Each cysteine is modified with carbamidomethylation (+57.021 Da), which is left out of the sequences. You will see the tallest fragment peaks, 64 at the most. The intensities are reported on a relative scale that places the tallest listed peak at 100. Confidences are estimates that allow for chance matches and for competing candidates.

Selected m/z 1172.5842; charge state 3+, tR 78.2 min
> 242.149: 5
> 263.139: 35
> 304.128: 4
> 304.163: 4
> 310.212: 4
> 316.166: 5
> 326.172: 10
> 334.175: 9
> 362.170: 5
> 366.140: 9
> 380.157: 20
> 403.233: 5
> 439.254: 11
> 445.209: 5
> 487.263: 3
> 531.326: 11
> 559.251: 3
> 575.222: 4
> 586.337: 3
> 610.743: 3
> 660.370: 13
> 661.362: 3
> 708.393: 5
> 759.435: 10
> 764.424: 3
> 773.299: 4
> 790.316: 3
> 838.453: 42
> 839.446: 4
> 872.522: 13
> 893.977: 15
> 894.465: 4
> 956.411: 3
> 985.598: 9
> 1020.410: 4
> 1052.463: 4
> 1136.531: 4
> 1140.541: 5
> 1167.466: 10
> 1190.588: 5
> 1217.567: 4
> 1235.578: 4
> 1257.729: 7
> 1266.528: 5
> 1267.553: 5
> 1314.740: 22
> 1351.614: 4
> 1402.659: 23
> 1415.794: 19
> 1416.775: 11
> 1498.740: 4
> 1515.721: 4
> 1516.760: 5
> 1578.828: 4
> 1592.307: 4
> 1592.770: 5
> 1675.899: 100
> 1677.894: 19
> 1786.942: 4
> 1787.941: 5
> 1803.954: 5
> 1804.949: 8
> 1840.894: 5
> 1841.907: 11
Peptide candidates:
- VYAPAFENCATEM[+15.9949]VLQPYTGGSQILVEKVER - 0.90
Formula: C155H243N39O50S2 | Precursor mass error: +5.6 ppm | Precursor neutral mass: 3514.731 Da
Identified fragments: y2 = 304.163, y3 = 403.233, y4 = 531.326, y5 = 660.370, y6 = 759.435, y7 = 872.522, y8 = 985.598, y11 = 1257.729, y12 = 1314.740, y13 = 1415.794, y13^2 = 708.393, y14 = 1578.828, y15 = 1675.899, y15^2 = 838.453, y16 = 1803.954, b2 = 263.139, b3 = 334.175, b9 = 1052.463, y16-NH3 = 1786.942, y16-NH3^2 = 893.977, y26-H2O^2 = 1498.740, b3-H2O = 316.166, int. LQ = 242.149, int. PYT = 362.170, int. PAFE = 445.209, int. PAFEN = 559.251, y16-NH3+i = 1787.941, y16+i = 1804.949

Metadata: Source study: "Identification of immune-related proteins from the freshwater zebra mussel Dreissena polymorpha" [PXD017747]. Organism(s): Dreissena polymorpha. The peptides come from proteins digested with trypsin. Instrument used: Q Exactive HF.